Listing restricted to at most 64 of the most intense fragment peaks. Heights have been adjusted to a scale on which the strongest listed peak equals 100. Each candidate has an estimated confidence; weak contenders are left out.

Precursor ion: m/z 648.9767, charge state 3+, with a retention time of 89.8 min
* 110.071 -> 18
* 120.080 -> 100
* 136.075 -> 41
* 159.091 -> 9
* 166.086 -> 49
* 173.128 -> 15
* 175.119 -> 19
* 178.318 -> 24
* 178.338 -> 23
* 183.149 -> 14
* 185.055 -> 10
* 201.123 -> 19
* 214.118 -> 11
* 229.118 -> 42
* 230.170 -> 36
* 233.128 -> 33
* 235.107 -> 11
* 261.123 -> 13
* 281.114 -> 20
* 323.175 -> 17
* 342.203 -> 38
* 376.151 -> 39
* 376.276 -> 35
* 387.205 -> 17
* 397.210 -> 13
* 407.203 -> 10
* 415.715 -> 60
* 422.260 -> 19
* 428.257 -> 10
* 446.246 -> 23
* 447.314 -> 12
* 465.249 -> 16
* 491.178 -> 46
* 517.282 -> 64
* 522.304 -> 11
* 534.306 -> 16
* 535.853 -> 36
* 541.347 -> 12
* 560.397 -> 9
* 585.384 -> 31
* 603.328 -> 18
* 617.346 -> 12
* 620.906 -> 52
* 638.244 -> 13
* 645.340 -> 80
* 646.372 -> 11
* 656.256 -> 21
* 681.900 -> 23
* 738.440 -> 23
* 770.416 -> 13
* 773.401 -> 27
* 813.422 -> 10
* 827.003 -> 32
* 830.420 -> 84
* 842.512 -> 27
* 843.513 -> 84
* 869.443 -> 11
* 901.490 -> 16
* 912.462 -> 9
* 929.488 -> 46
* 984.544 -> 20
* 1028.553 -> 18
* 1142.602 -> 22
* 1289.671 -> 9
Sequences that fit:
#1 [+229.1629]-DTAQQGVVNFPYDDF	99%
Elemental formula: C85[13C]4H126N19[15N]O29
Cleavages seen: 11 of 14
From protein: Sorcin (SRI, P30626)
Organism: Homo sapiens
Precursor neutral mass: 1943.908 Da
Stretches of unproven order: D1-T2, P11-D13
What each peak is: 120.080 immonium F, 136.075 immonium Y, 166.086 y1, 230.170 intact tag, 281.114 y2, 376.151 PYD internal, 446.246 b2, 491.178 PYDD internal, 517.282 b3, 617.346 a4, 638.244 y5-H2O, 645.340 b4, 656.256 y5, 773.401 b5, 830.420 b6, 901.490 a7, 912.462 b7-NH3, 929.488 b7, 1028.553 b8, 1142.602 b9, 1289.671 b10

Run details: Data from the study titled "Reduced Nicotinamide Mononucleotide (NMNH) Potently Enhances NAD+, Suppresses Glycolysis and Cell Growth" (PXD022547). Biological source: Homo sapiens. Experimental condition: material: cultured cells. Enzyme used for proteolysis: trypsin. Setup: Orbitrap Fusion Lumos, HCD.